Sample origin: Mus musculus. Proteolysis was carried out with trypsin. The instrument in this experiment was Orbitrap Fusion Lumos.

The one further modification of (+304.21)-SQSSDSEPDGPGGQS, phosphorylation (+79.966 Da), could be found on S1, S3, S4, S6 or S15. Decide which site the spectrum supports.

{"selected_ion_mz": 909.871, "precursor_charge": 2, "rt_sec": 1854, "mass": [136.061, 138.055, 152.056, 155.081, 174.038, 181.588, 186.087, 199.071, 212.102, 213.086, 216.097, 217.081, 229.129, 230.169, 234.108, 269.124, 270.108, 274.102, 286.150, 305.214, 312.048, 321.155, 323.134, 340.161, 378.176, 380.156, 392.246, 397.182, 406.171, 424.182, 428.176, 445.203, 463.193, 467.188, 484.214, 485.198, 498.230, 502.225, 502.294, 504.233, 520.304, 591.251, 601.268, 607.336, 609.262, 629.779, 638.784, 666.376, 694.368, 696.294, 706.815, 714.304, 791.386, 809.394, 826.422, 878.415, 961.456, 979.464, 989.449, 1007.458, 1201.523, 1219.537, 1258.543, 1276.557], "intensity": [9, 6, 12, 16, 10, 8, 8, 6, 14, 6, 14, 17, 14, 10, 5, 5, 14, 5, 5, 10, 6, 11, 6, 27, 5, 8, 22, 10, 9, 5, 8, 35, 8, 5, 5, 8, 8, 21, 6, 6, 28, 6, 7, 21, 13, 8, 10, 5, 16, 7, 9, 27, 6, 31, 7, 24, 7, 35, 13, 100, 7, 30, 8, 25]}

(+304.21)-SQSSDS(+79.97)EPDGPGGQS, modified at S6. Supporting ion data: b4 at 694.368 and b5 at 809.394. Fit: S6, not S4. Take b3 at 607.336, b4 at 694.368 and b5 at 809.394: this evidence fits S6 and not S3. There is a fit between b1 at 392.246, b2 at 520.304 and b5 at 809.394 and S6, and none between b1 at 392.246, b2 at 520.304 and b5 at 809.394 and S1.

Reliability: 0.99
Fragment annotation: 155.08 (int(GP)), 186.09 (int(GQ)), 212.10 (int(GPG)), 213.09 (int(PD)), 216.10 (y2-H2O), 217.08 (y2-NH3), 234.11 (y2), 269.12 (int(GPGG)), 270.11 (int(PDG)), 274.10 (y3-NH3), 305.21 (tag ion), 340.16 (int(PGGQ)), 392.25 (b1), 424.18 (int(PDGPG)), 428.18 (y5-NH3), 445.20 (y5), 484.21 (y6-H2O), 485.20 (y6-NH3), 502.23 (y6), 502.29 (b2-H2O), 520.30 (b2), 607.34 (b3), 666.38 (a4), 694.37 (b4), 696.29 (y8-H2O), 714.30 (y8), 791.39 (b5-H2O), 809.39 (b5), 878.42 (b6-H3PO4), 1007.46 (b7-H3PO4), 1219.54 (b9-H3PO4), 1276.56 (b10-H3PO4)